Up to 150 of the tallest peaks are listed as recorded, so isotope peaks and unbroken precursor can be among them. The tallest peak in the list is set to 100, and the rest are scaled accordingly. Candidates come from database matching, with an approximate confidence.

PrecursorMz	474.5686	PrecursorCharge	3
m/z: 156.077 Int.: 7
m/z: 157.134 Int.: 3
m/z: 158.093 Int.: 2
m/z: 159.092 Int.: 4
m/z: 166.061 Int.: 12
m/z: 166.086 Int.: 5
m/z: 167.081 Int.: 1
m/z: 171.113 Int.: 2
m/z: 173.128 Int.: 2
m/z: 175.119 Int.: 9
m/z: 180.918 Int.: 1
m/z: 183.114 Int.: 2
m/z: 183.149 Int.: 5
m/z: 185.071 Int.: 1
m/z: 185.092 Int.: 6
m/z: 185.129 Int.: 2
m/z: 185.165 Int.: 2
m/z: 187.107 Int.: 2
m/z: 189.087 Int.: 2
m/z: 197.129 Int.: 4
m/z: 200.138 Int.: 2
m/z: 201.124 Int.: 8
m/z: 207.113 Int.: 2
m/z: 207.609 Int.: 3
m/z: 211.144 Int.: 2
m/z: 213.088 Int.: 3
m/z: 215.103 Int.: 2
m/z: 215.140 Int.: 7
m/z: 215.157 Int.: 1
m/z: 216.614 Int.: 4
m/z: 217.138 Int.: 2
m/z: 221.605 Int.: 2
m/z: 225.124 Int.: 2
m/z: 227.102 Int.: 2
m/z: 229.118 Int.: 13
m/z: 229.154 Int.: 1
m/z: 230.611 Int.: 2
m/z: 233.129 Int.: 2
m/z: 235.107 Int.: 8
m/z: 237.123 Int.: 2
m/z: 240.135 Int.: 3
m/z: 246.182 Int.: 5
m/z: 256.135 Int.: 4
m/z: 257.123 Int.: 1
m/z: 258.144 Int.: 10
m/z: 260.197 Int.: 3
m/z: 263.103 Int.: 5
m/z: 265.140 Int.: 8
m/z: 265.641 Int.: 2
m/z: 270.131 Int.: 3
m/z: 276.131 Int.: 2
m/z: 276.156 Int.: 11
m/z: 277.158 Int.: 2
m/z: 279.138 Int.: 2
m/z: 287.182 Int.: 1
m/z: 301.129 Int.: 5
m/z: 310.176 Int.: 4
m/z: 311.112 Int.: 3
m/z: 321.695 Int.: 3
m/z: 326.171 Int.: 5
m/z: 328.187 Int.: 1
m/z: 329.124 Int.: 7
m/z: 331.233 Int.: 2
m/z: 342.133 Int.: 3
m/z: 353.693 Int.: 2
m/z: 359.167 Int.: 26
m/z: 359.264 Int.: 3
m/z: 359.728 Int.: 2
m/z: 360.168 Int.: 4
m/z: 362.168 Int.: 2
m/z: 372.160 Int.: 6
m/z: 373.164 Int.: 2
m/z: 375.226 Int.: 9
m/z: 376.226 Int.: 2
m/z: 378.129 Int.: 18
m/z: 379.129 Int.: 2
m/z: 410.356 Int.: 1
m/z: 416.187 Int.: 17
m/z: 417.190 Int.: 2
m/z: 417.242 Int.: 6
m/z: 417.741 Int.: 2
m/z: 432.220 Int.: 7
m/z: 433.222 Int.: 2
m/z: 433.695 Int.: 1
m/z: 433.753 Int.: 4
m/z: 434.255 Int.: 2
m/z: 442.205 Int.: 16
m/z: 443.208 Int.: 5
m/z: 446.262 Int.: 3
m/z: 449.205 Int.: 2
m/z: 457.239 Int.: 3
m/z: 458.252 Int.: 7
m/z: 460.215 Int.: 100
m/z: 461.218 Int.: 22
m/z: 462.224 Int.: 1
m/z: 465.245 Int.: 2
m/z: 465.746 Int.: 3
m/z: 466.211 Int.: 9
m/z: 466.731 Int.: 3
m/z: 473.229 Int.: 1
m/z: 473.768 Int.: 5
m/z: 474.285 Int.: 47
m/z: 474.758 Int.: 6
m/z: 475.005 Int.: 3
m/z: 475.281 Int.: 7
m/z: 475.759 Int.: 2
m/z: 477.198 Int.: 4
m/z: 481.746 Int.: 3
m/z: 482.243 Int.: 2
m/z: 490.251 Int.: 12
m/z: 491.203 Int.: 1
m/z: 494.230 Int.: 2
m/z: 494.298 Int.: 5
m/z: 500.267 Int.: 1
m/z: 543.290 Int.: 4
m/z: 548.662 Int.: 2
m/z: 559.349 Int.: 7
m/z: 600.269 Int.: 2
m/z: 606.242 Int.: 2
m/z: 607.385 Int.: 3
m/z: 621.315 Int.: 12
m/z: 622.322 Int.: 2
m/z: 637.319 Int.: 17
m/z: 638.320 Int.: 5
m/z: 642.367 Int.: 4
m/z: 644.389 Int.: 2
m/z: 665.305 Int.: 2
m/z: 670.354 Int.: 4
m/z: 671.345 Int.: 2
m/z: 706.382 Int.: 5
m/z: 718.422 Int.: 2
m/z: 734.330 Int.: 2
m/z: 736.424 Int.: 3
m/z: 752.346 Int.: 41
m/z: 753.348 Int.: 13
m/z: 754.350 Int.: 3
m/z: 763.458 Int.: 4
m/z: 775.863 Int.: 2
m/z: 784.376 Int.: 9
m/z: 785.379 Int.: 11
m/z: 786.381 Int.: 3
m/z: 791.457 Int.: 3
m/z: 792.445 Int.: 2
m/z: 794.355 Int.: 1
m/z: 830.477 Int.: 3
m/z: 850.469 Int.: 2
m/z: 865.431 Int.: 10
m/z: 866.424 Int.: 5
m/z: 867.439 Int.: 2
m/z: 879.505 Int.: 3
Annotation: 276.156 -> y2 +EK; 375.226 -> y3 +V; 490.251 -> y4 +D; 637.319 -> y5 +F; 752.346 -> y6 +D; 865.431 -> y7 +L; 481.746 -> y8 2+ +P; 359.167 -> b3 +RSD; 460.215 -> b4 +T; 230.611 -> b4 2+; 279.138 -> b5 2+ +P; 670.354 -> b6 +L; 785.379 -> b7 +D; 466.731 -> b8 2+ +F; 258.144 -> y2-H2O; 734.330 -> y6-H2O; 442.205 -> b4-H2O; 221.605 -> b4-H2O 2+; 270.131 -> b5-H2O 2+; 432.220 -> a4; 183.149 -> PL-CO internal; 187.107 -> DV-CO internal; 201.124 -> LD-CO internal; 211.144 -> PL internal; 215.103 -> DV internal; 229.118 -> LD internal; 235.107 -> DF-CO internal; 263.103 -> DF internal; 326.171 -> PLD internal; 362.168 -> FDV internal; 378.129 -> DFD internal; 477.198 -> DFDV internal; 277.158 -> y2 13C; 360.168 -> b3 13C; 376.226 -> y3 13C; 379.129 -> DFD internal 13C; 433.222 -> a4 13C; 443.208 -> b4-H2O 13C; 461.218 -> b4 13C; 462.224 -> b4 13C2; 638.320 -> y5 13C; 753.348 -> y6 13C; 754.350 -> y6 13C2; 786.381 -> b7 13C
Proposed sequence: RSDTPLDFDVEK (0.99)
Modifications: none; Formula: C61H96N16O23; Monoisotopic mass: 1420.6834 Da; Share of listed intensity explained: 51%; Bonds covered: 8 of 11; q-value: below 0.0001; Protein's organism: Aquifex aeolicus; Measured neutral mass: 1420.684 Da

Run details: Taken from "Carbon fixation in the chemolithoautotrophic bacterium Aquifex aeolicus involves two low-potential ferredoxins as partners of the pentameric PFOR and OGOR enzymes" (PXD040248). Source organism: Aquifex aeolicus. Sample details: strain: VF5; material: cells; medium: SME mineral medium with thiosulfate under H2/CO2; time: late exponential phase; extract: total protein extract (5% SDS), S-Trap digestion. The peptides come from proteins digested with trypsin. MS2 spectra: HCD, acquired on Q Exactive.